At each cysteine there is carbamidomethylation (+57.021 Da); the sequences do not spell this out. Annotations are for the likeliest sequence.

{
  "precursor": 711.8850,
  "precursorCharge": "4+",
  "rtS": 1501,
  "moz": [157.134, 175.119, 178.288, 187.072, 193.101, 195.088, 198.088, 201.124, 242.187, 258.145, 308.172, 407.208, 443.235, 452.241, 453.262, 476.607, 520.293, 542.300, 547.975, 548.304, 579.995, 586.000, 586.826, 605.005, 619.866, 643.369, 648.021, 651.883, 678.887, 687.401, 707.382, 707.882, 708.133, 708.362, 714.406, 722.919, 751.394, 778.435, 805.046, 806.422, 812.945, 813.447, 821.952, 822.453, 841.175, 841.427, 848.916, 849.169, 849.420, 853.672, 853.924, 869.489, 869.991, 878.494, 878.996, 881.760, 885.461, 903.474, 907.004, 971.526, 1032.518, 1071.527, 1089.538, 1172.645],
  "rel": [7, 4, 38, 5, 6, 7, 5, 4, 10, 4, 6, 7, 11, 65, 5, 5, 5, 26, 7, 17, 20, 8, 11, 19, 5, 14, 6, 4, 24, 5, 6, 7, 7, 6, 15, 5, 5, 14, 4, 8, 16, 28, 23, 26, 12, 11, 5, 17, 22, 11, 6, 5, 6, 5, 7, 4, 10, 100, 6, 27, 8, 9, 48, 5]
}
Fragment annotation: no ion series assigned
Top candidate: no reliable match
Precursor neutral mass: 2843.511 Da

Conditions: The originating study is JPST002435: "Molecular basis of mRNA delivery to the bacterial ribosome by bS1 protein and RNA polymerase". Sample organism: Escherichia coli. Recorded for this sample: fraction: peptide SEC fraction 6. The digest was prepared with trypsin. Note that the data were acquired on Orbitrap Fusion Lumos with HCD fragmentation.